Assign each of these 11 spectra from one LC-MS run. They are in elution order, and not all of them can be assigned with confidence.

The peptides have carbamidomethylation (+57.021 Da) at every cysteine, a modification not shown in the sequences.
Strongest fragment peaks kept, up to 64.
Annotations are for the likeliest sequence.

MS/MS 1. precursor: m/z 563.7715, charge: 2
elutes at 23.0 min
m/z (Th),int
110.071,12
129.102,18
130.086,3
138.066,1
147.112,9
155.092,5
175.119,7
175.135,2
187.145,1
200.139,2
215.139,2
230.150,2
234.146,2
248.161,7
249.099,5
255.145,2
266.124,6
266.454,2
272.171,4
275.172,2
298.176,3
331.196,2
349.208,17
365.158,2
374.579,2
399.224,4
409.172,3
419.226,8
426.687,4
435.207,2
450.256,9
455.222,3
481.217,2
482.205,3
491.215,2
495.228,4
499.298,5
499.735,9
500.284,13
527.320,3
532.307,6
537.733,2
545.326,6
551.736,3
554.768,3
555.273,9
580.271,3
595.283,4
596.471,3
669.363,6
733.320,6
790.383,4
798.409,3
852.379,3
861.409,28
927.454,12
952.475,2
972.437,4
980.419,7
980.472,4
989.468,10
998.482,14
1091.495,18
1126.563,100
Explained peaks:
immonium H	110.071
y1-H2O	129.102
y1-NH3	130.086
y1	147.112
b2-NH3	249.099
b2	266.124
y2	275.172
y3-NH3	409.172
b7^2+	426.687
b8-NH3^2+	482.205
p-H2O^2+	554.768
y6	790.383
b7	852.379
y7	861.409
y8-NH3	972.437
b8	980.419
y8	989.468
Proposed peptides:
- HQAHINEQK + a sodium ion in place of a proton (+21.982 Da) (site open) (90%)
Source protein: Uncharacterized protein (g.16097, A0A1B6G5A7)

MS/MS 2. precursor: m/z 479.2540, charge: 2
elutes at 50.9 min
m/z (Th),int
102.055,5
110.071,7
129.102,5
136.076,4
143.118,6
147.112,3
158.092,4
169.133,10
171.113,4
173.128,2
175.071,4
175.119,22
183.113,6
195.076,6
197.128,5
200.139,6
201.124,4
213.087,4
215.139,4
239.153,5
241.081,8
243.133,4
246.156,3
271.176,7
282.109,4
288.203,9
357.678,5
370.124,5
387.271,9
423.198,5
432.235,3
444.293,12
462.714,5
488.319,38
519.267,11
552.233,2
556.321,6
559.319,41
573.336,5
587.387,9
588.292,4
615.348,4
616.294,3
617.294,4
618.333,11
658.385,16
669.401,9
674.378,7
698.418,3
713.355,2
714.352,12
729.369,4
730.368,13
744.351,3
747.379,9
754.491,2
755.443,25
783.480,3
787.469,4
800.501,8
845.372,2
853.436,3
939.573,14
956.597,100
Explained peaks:
y1-NH3	158.092
a2	175.071
y1	175.119
y2-NH3	271.176
b3-H2O	282.109
y2	288.203
y3	387.271
y4	444.293
y5	559.319
y6	658.385
y7	755.443
Proposed peptides:
- DSPVN[Deamidated]GVIR (99%)
Modified residues: deamidation on N5 | Matched intensity: 26% | Bonds covered: 7 of 8 | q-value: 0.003 | Source protein: PLAT domain-containing protein (g.19233, A0A1B6GEY0)

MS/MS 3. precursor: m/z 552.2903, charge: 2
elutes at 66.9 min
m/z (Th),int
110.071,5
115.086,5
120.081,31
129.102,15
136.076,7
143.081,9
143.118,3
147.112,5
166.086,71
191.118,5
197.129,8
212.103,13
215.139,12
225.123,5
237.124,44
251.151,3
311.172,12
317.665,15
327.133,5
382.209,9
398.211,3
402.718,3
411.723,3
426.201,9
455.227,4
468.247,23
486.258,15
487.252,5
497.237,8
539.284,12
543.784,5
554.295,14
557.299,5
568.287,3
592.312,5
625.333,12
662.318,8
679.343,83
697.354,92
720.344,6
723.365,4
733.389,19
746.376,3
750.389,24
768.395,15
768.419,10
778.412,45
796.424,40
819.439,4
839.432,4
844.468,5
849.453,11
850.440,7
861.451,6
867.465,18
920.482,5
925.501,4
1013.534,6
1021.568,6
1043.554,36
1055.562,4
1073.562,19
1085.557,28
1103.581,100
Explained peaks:
int AA-CO	115.086
immonium F	120.081
int AA	143.081
y1	166.086
int PN	212.103
a2	215.139
b2-H2O	225.123
y2	237.124
int PNV	311.172
int DPN	327.133
int PNVA	382.209
int DPNV	426.201
int KDPN	455.227
b4-H2O	468.247
b4	486.258
p-NH3^2+	543.784
b6-H2O	679.343
b6	697.354
b7-H2O	778.412
b7	796.424
b8-H2O	849.453
b8-NH3	850.440
y8	861.451
b8	867.465
b9-H2O	920.482
p	1103.581
Proposed peptides:
- ELKDPNVAAF (99%)
Modified residues: none | Matched intensity: 66% | Bonds covered: 6 of 9 | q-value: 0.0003

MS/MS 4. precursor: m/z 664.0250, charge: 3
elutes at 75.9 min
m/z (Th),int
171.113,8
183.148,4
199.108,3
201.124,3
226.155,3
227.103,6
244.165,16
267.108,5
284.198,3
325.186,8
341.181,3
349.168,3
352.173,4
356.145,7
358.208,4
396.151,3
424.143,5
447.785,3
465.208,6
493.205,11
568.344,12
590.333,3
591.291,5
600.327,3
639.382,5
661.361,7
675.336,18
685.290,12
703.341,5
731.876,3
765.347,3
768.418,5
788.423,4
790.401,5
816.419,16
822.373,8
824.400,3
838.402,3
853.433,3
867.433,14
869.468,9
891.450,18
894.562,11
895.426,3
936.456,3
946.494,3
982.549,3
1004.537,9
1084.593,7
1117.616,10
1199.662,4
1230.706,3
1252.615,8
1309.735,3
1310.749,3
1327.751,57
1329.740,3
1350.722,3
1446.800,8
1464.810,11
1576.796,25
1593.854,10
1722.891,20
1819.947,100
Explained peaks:
b2	171.113
int PE-CO	199.108
y2-H2O	226.155
int PE	227.103
y2	244.165
int EH	267.108
int PLN	325.186
y3-NH3	341.181
int PEE	356.145
y3	358.208
int EEH	396.151
int PEEH	493.205
y5	568.344
y6	639.382
int PEEHPI	703.341
y14-H2O^2+	788.423
y7	790.401
y15-NH3^2+	853.433
y8	891.450
y9	1004.537
y10	1117.616
y11	1230.706
y12-H2O	1309.735
y12-H2O iso1	1310.749
y12	1327.751
y13-H2O	1446.800
y13	1464.810
y14	1593.854
y15	1722.891
y16	1819.947
Proposed peptides:
- VAPEEHPILLTEAPLNPK + a sodium ion in place of a proton (+21.982 Da) (site open) (90%)
Source protein: Actin (g.14203, A0A1B6EXE0)

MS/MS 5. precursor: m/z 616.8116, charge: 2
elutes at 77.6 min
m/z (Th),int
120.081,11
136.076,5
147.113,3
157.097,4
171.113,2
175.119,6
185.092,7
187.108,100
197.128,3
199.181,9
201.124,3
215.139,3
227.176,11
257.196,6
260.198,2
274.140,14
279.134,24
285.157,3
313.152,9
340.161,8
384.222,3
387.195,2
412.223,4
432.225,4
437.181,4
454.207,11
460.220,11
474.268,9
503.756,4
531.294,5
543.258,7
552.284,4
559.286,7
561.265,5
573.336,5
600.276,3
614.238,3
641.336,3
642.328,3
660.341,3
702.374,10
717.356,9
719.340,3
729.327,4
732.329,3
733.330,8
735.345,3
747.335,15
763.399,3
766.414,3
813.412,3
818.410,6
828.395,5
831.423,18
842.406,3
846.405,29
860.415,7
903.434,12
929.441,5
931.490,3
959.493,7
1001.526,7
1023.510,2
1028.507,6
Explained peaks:
immonium F	120.081
y2	187.108
b2	197.128
y3	274.140
int PSGA	313.152
a5	384.222
b5	412.223
int PSGAF	460.220
a6	531.294
b6	559.286
int PSGAFT	561.265
b7-H2O	642.328
b7	660.341
b8	717.356
a9	818.410
b9-H2O	828.395
b9	846.405
a10	931.490
b10	959.493
b11-H2O	1028.507
Proposed peptides:
- VPSGAFTGEISPA (99%)
Modified residues: none | Matched intensity: 48% | Bonds covered: 8 of 12 | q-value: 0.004 | Source protein: Triosephosphate isomerase (g.35302, A0A1B6FCS1)

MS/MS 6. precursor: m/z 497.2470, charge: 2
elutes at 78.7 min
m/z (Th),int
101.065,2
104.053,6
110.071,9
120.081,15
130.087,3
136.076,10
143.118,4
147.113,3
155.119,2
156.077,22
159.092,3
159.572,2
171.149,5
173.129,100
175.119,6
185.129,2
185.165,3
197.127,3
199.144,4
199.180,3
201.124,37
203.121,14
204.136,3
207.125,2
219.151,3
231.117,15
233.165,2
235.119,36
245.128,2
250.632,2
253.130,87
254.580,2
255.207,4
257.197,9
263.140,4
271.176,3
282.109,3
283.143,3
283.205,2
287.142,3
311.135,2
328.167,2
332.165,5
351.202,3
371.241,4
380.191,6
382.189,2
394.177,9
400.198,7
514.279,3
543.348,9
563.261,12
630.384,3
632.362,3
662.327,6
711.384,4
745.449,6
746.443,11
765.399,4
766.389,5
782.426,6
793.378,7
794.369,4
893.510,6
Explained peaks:
immonium M	104.053
immonium H	110.071
immonium F	120.081
immonium Y	136.076
y1	156.077
a2	173.129
b2	201.124
int VM-CO	203.121
int VM	231.117
y2-H2O	235.119
int FP	245.128
y2	253.130
int VY	263.140
b3	332.165
y3-H2O	382.189
int MVY	394.177
y3	400.198
y4	563.261
y5	662.327
y6	793.378
Proposed peptides:
- TVMVYFPH (99%)
Modified residues: none | Matched intensity: 71% | Bonds covered: 6 of 7 | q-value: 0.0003

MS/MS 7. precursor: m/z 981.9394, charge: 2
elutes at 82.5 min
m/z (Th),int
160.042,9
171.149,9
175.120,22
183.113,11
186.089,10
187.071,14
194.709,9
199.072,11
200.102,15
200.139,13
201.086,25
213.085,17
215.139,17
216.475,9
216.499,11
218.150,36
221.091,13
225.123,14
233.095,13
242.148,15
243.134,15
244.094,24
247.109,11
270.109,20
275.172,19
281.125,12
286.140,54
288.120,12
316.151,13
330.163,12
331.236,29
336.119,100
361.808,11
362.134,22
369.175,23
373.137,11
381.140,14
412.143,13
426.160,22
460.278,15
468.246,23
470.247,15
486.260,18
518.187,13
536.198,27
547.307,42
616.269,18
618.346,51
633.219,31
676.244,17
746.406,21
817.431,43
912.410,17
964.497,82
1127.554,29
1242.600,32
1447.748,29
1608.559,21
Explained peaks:
int NA	186.089
int DA	187.071
int AQ	200.102
y2-H2O	200.139
int AE	201.086
int EL-CO	215.139
y2	218.150
b2	221.091
int EL-H2O	225.123
int EL	243.134
int EN	244.094
int ASE-H2O	270.109
int ASE	288.120
int SEL	330.163
y3	331.236
b3	336.119
int GDAE	373.137
y4	460.278
b5-H2O	518.187
b5	536.198
y5	547.307
y6	618.346
b6-NH3	633.219
y7	746.406
y8	817.431
y9	964.497
y10	1127.554
y11	1242.600
Proposed peptides:
- YGDAENAN[Deamidated]YFAQASELAK (90%)
Modified residues: deamidation on N8 | Matched intensity: 60% | Bonds covered: 13 of 17 | Source protein: Molybdopterin oxidoreductase domain-containing protein (g.22928, A0A1B6G8P4)

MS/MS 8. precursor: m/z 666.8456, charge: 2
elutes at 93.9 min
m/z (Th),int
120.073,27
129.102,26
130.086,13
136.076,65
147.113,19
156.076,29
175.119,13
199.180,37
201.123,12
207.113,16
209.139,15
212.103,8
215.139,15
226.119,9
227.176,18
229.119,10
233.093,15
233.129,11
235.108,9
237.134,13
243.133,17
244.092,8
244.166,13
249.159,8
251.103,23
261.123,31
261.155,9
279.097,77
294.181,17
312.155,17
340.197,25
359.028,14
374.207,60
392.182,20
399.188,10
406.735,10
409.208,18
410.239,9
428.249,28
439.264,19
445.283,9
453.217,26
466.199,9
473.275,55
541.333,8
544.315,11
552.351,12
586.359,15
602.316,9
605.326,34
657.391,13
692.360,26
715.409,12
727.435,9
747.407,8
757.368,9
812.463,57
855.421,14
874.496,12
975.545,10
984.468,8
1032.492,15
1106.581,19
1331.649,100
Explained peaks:
immonium Y	136.076
y1	156.076
a2	251.103
b2	279.097
y3	340.197
int PYI	374.207
b3	392.182
y7^2+	406.735
y4	439.264
int PYIV	473.275
y5	552.351
int PYIVI	586.359
int PYIVIA	657.391
y6	715.409
y7	812.463
b9	1106.581
Proposed peptides:
- YDLEPYIVIAH (99%)
Modified residues: none | Matched intensity: 39% | Bonds covered: 9 of 10 | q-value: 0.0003 | Source protein: Fibrous sheath-interacting protein 2 (g.27574, A0A1B6EJS3)

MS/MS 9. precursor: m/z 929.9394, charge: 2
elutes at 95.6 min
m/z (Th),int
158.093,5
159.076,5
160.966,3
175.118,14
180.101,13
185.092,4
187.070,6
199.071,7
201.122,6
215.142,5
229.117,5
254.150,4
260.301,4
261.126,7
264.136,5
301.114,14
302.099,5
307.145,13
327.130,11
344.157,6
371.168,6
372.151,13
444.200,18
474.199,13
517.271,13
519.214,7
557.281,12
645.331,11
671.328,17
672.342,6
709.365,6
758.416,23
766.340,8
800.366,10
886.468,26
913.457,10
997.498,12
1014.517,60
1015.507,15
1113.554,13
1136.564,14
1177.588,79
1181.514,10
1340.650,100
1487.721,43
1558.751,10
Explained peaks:
y1-NH3	158.093
a2	159.076
y1	175.118
b2	187.070
int LD-CO	201.122
int LD	229.117
b3	301.114
int YY	327.130
a4	344.157
b4	372.151
int FYY	474.199
y4	517.271
b5	519.214
y5	645.331
y6	758.416
y7	886.468
y8-NH3	997.498
y8	1014.517
y9	1177.588
y10	1340.650
y11	1487.721
y12	1558.751
Proposed peptides:
- N[Deamidated]ANAFYYQQLQNLDR (95%)
Modified residues: deamidation on N1 | Matched intensity: 69% | Bonds covered: 11 of 14 | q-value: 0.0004 | Source protein: Hemocyanin/hexamerin middle domain-containing protein (g.40478, A0A1B6FQ89)

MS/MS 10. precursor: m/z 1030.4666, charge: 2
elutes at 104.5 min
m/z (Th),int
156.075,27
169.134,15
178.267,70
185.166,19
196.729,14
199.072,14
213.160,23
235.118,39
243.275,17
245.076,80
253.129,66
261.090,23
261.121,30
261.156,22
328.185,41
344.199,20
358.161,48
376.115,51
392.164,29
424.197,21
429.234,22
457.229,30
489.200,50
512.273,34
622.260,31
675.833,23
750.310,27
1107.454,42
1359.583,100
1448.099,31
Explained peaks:
y1	156.075
a2	185.166
b2	213.160
y2-H2O	235.118
y2	253.129
b3	328.185
int LDE	358.161
int DEM	376.115
int PYM	392.164
y4	424.197
a4	429.234
b4	457.229
int LDEM	489.200
int PYMTEQ	750.310
y11	1359.583
Proposed peptides:
- VLDEMLPYMTEQWGNPH (90%)
Modified residues: none | Matched intensity: 56% | Bonds covered: 7 of 16 | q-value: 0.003 | Source protein: cysteine desulfurase (g.33383, A0A1B6GW21)

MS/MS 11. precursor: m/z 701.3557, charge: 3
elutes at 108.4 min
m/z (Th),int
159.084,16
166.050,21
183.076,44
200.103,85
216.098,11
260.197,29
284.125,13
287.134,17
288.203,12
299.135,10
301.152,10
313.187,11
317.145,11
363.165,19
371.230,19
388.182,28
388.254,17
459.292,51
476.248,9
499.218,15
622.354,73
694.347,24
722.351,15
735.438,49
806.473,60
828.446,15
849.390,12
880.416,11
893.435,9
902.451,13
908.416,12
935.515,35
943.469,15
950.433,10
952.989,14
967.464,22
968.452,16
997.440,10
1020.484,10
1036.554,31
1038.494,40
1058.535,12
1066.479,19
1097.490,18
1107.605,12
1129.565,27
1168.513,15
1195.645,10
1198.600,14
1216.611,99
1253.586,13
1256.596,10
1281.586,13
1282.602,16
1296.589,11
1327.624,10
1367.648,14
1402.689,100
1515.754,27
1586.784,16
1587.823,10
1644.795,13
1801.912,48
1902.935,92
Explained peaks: no assignments
Proposed peptides: not identified

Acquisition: The study traces how sperm conjugation evolved across arthropods and uses comparative proteomics of spermatostyles (sperm conjugate structures) from true bugs to test for molecular convergence with beetles. Spermatostyles pooled from several males were prepared in two replicate samples per species, each split into four gel slices. The sample: organism: Cuerna striata; material: spermatostyles (pooled from several males); extract: SDS-PAGE gel slice, in-gel tryptic digest; fraction: gel slice 3. Protease for the digest: trypsin. Instrument of acquisition: Orbitrap Fusion Lumos.